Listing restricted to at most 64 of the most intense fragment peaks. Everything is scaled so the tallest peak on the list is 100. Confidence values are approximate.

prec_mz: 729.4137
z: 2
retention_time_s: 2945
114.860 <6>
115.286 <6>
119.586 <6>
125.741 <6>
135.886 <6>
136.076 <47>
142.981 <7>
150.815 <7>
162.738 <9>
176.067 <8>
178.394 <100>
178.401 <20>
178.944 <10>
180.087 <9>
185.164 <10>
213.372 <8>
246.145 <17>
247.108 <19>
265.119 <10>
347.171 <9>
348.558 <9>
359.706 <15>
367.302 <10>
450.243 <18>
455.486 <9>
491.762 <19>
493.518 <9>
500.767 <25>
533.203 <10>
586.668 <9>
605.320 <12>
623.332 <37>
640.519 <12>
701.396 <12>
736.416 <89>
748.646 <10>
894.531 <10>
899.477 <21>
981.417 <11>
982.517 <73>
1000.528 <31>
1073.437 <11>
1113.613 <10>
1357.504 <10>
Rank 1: (tmtpro)-GSSSLYTLVIN (prob. 0.99)
Chemical formula: C59[13C]7H109N13[15N]2O21
Mass error: +2.1 ppm
Explained intensity: 46%
Cleavages seen: 6 of 10
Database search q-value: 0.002
Protein match: Large ribosomal subunit protein eL38 (RPL38, P49167)
Location: 47-57
Taxon: Saccharomyces cerevisiae
Stretches of unproven order: G1-S4, I10-N11
Fragment annotation:
- b5+, 736.416
- b7-H2O+, 982.517
- imm Y, 136.076
- b4+, 623.332
- b7+, 1000.528
- b6+, 899.477
- internal-YT-H2O, 247.108
- y2+, 246.145
- b4-H2O+, 605.320
- b8+, 1113.613
- internal-YT, 265.119

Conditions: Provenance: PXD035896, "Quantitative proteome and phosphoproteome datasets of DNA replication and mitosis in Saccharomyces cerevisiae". Species: Saccharomyces cerevisiae. Recorded for this sample: strain: W303; material: cells; genotype: wild type; medium: YEPD (yeast extract, peptone, glucose); method: TMT isobaric labelling. Peptides were produced with trypsin as the protease. The experiment used HCD for fragmentation.